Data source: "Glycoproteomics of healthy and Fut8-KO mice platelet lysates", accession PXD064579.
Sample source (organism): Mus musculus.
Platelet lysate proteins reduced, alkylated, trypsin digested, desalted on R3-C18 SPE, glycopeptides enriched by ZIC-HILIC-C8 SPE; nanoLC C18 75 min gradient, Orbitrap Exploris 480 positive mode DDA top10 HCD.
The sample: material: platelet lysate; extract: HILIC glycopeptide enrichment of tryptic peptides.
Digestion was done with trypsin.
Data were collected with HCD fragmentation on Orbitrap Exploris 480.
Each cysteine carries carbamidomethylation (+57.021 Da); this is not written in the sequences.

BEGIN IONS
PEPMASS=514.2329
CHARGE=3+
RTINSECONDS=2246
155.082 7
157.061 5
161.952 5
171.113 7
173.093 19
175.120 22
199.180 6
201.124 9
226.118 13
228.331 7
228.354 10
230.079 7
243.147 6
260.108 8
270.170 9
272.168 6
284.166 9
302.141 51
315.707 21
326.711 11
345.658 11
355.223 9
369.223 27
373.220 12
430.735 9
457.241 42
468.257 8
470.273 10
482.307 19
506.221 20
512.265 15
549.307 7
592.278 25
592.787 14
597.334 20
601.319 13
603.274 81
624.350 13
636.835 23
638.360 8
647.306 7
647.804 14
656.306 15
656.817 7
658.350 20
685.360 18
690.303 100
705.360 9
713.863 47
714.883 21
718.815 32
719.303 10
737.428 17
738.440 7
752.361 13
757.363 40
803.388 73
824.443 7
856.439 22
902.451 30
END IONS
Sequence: NDQCYDDIRVSR
Reliability: 90%
Not ruled out: nothing close
Calculated mass: 1539.6736 Da; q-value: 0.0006; Protein: Coronin-1C (Coro1c, Q9WUM4); Taxon: Mus musculus; Order taken from the database: N1-D2, I8-S11
Fragment assignments:
ion	m/z
y1	175.120
b2	230.079
y5 2+	315.707
y6 2+	373.220
y7 2+	430.735
y8 2+	512.265
y9 2+	592.278
y10-H2O 2+	647.306
y10-NH3 2+	647.804
y10 2+	656.306
Probable co-eluting peptide: LGPAGNKVISPSEDR (3+), giving b2 171.113, y4 506.221, y5 603.274, b7 638.360, y6 690.303, b8 737.428, y7 803.388